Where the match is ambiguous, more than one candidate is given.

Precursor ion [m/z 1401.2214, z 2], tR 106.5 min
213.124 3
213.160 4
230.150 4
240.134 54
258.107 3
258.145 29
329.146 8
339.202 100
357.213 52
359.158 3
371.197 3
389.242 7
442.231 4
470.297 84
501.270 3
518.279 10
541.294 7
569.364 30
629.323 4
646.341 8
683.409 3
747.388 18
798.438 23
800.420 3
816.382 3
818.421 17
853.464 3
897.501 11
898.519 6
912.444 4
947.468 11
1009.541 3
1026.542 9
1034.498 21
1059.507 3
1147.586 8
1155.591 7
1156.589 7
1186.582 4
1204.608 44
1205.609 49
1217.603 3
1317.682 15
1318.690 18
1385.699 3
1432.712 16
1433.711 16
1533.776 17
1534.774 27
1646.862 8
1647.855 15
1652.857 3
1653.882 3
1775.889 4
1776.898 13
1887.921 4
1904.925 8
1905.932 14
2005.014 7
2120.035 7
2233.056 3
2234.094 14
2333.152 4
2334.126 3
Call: [Carbamidomethyl]-VTVLVNDVEELTDIGLSEATQELEK, 75%
Observed mass: 2800.428 Da
Fragment matches:
internal-VL 213.160
a2 230.150
b2-H2O 240.134
internal-QE 258.107
b2 258.145
internal-VND 329.146
b3-H2O 339.202
b3 357.213
internal-TQE 359.158
y3 389.242
internal-LVND 442.231
b4 470.297
y4 518.279
b5 569.364
y5-NH3 629.323
y5 646.341
b6 683.409
y6 747.388
b7 798.438
y7-H2O 800.420
y7 818.421
b8 897.501
y8 947.468
b9 1026.542
y9 1034.498
y10 1147.586
b10 1155.591
b10 isotope 1156.589
y11-H2O 1186.582
y11 1204.608
y11 isotope 1205.609
y12 1317.682
y12 isotope 1318.690
y13 1432.712
y13 isotope 1433.711
y14 1533.776
y14 isotope 1534.774
y15 1646.862
y16 1775.889
y17-NH3 1887.921
y17 1904.925
y17 isotope 1905.932
y20 2233.056

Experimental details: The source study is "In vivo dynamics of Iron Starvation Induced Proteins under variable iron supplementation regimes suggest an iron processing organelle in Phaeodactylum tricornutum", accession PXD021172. This sample is of Phaeodactylum tricornutum origin. Recorded for this sample: material: cells. Peptides were produced with trypsin as the protease. Analysis was carried out on Q Exactive Plus.